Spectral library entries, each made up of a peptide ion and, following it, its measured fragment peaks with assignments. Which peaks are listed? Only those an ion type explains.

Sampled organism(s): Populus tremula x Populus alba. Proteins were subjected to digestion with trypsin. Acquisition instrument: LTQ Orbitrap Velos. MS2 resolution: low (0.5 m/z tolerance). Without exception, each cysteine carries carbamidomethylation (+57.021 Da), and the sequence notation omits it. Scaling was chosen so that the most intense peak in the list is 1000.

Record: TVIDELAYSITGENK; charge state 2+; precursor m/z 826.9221
261.1 / 87 y2
447.2 / 340 y4
548.3 / 507 y5
549.4 / 79 y5 13C
644.4 / 78 y6-NH3
653.4 / 333 b6-H2O
661.4 / 273 y6
662.5 / 76 y6 13C
671.4 / 235 b6
672.5 / 105 b6 13C
724.6 / 393 b7-H2O
725.5 / 124 b7-H2O 13C
727.2 / 262 y13^2+
730.5 / 212 y7-H2O
742.6 / 214 b7
748.5 / 916 y7
749.6 / 351 y7 13C
887.6 / 350 b8-H2O
894.6 / 129 y8-NH3
905.5 / 390 b8
906.7 / 194 b8 13C
911.6 / 946 y8
912.6 / 531 y8 13C
982.6 / 1000 y9
983.6 / 246 y9 13C
992.7 / 161 b9
1087.7 / 408 b10-H2O
1095.8 / 195 y10
1105.6 / 88 b10
1188.8 / 253 b11-H2O
1206.8 / 187 b11
1207.8 / 112 b11 13C
1224.6 / 119 y11
1340.0 / 101 y12
1374.9 / 132 b13-H2O
1375.9 / 88 b13-H2O 13C
1392.9 / 282 b13
1453.0 / 283 y13
1453.9 / 121 y13 13C
Chance of being right: 99%

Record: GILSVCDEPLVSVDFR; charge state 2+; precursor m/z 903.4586
322.2 / 166 y2
437.3 / 311 y3
623.4 / 1000 y5
624.5 / 149 y5 13C
630.6 / 82 b6
722.6 / 253 y6
723.4 / 141 y6 13C
745.4 / 78 b7
856.4 / 139 b8-H2O
874.5 / 146 b8
932.6 / 942 y8
933.6 / 411 y8 13C
1061.8 / 164 y9
1062.7 / 102 y9 13C
1084.6 / 159 b10
1176.7 / 276 y10
1177.7 / 162 y10 13C
1183.7 / 592 b11
1184.8 / 173 b11 13C
1270.9 / 68 b12
1336.8 / 829 y11
1337.7 / 317 y11 13C
1351.9 / 111 b13-H2O
1352.9 / 93 b13-H2O 13C
1369.8 / 166 b13
1435.9 / 131 y12
1522.9 / 227 y13
1524.0 / 100 y13 13C
Chance of being right: 99%

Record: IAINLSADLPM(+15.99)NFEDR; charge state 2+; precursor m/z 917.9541
412.3 / 183 b4
508.4 / 99 b5-NH3
525.4 / 179 b5
566.2 / 108 y4
595.3 / 128 b6-NH3
665.5 / 200 b7-H2O
680.3 / 192 y5
683.6 / 110 b7
769.7 / 283 y13^2+
780.6 / 236 b8-H2O
798.5 / 751 b8
799.5 / 275 b8 13C
826.1 / 453 y14^2+
893.5 / 654 b9-H2O
894.6 / 853 b9-NH3
895.7 / 501 b9-NH3 13C
1037.5 / 635 y8
1038.6 / 474 y8 13C
1152.6 / 972 y9
1153.7 / 600 y9 13C
1223.7 / 476 y10
1224.6 / 423 y10 13C
1293.7 / 121 y11-NH3
1310.7 / 1000 y11
1311.7 / 533 y11 13C
1416.9 / 142 b13
1423.9 / 203 y12
1424.8 / 129 y12 13C
1537.9 / 107 y13
1538.9 / 119 y13 13C
Chance of being right: 99%